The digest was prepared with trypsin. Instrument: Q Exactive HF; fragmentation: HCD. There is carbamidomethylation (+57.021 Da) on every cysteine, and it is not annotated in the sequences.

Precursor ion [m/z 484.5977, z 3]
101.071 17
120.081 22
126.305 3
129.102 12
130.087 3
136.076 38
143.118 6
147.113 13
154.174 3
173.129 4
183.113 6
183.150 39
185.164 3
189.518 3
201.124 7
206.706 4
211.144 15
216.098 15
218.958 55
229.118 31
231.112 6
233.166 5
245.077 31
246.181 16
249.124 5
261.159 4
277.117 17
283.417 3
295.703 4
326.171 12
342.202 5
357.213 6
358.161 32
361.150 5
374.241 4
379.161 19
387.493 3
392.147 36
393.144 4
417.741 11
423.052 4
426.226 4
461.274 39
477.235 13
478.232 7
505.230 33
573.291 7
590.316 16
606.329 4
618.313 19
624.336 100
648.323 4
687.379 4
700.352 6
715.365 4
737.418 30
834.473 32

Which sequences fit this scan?
LDEFLPIYSQVK
Match probability: 99%
Alternative assignments: none

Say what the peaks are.
624.336 y5; 461.274 y4; 183.150 LP-28 internal; 136.076 Y immonium; 392.147 DEF internal; 505.230 b4; 834.473 y7; 358.161 b3; 229.118 b2; 245.077 DE internal; 737.418 y6; 120.081 F immonium; 618.313 b5; 379.161 YSQ internal; 277.117 EF internal; 101.071 Q immonium; 246.181 y2; 590.316 a5; 211.144 LP internal; 216.098 SQ internal; 477.235 a4; 147.113 y1; 129.102 y1-18; 417.741 y7^2; 201.124 a2; 478.232 YSQV internal; 357.213 y3-17; 361.150 YSQ-18 internal; 233.166 FL-28 internal; 249.124 EF-28 internal; 715.365 b6; 374.241 y3; 261.159 FL internal; 606.329 y5-18; 130.087 y1-17

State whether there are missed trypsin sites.
No missed cleavages.

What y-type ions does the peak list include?
y1, y2, y3, y4, y5, y6 and y7.

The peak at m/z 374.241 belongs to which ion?
m/z 374.241 represents y3, namely the last 3 residues (QVK), charge 1+.